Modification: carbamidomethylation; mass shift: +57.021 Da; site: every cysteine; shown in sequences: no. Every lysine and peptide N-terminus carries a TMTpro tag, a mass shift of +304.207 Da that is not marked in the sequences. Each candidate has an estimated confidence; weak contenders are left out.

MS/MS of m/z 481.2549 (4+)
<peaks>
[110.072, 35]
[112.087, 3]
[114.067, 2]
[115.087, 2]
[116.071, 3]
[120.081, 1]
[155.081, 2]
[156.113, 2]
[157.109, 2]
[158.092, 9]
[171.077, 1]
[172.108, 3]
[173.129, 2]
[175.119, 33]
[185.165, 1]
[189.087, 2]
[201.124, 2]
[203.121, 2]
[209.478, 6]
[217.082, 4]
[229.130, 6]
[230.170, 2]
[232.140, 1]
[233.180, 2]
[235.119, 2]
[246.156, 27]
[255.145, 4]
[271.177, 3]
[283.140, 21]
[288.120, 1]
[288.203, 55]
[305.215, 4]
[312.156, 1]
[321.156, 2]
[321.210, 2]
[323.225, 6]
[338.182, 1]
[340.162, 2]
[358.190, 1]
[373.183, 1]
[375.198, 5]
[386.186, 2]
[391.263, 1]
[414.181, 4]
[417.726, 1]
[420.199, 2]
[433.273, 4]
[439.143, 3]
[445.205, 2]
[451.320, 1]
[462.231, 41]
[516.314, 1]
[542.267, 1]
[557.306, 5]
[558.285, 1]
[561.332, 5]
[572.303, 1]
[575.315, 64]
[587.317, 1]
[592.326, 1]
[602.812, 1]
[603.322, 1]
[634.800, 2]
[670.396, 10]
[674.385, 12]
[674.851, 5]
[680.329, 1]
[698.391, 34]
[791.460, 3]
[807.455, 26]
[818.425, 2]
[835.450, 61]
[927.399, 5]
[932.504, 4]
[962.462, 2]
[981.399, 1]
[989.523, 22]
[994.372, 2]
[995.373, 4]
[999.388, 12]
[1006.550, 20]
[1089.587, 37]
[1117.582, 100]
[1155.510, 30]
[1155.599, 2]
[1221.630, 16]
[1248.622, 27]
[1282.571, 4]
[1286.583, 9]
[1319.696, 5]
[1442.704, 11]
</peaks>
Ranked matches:
1. QQHHPGQMVLSEAR (0.99)
PTMs: only the fixed ones | Formula: C75[13C]7H133N25[15N]2O24S | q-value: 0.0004 | Protein match: Obscurin-like protein 1 (OBSL1, A0A9F2R4A6) | Taxon: Python bivittatus | Neutral mass: 1920.990 Da
Assignments:
ion	m/z
y1	175.12
y2	246.16
y3	375.20
y4	462.23
y5	575.32
y6	674.39
b1	433.27
b2	561.33
b3	698.39
b4	835.45
b5	932.50
b6	989.52
b7	1117.58
b8	1248.62
y1-H2O	157.11
y1-NH3	158.09
y2-NH3	229.13
y4-NH3	445.21
y5-H2O	557.31
y5-NH3	558.29
b4-NH3	818.43
a3	670.40
a4	807.46
a7	1089.59
int. PG	155.08
int. LS-CO	173.13
int. SE-CO	189.09
int. LS	201.12
int. SE	217.08
int. HP	235.12
int. PGQ	283.14
int. SEA	288.12
int. PGQM	414.18
int. HPGQ	420.20
imm(H)	110.07
imm(R-NH3)	112.09
cleaved tag	305.22

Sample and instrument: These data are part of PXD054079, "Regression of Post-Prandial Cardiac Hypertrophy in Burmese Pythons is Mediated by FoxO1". Species of origin: Python bivittatus. Experimental condition: material: heart ventricle tissue; mixed: pooled feeding timepoints (TMT multiplex). The digestion used trypsin. The instrument was Q Exactive HF-X. Fragments with a clear isotope pattern were recalculated as singly charged ions.